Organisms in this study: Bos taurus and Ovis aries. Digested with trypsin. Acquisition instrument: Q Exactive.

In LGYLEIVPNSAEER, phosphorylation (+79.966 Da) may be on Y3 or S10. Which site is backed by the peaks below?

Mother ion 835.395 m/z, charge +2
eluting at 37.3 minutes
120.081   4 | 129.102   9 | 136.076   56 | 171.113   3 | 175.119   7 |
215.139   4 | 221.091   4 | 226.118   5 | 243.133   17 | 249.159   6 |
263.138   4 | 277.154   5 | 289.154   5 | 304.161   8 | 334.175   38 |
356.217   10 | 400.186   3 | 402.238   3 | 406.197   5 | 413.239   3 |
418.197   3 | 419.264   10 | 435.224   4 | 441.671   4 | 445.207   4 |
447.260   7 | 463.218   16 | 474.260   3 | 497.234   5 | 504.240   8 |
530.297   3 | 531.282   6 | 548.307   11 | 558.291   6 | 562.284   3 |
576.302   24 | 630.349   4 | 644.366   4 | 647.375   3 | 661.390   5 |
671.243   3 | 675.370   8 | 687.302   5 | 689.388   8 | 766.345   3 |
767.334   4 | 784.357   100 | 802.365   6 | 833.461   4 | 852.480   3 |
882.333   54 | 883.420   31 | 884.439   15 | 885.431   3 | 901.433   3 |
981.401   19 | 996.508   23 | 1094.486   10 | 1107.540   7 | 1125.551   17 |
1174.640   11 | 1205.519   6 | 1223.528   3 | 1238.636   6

Placement on S10 fits b3 at 334.175, b5 at 576.302 and y7 at 882.333; placement on Y3 does not. The site is S10: LGYLEIVPNS(+79.97)AEER.

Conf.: high
Assigned peaks:
- Imm-Y, 136.076
- b2, 171.113
- y1, 175.119
- internal LE-CO, 215.139
- internal GY, 221.091
- internal LE, 243.133
- internal YL-CO, 249.159
- internal YL, 277.154
- y2, 304.161
- b3, 334.175
- internal LEI, 356.217
- internal YLE, 406.197
- a4, 419.264
- y7^2+, 441.671
- b4, 447.260
- internal GYLE, 463.218
- y4, 504.240
- a5, 548.307
- b5-H2O, 558.291
- b5, 576.302
- a6, 661.390
- y5, 671.243
- y6-H3PO4, 687.302
- b6, 689.388
- y7-H3PO4, 784.357
- y7, 882.333
- y8-H3PO4, 883.420
- y8, 981.401
- y9-H3PO4, 996.508
- y9, 1094.486
- y10-H3PO4, 1125.551
- y10-H2O, 1205.519
- y10, 1223.528
- y11-H3PO4, 1238.636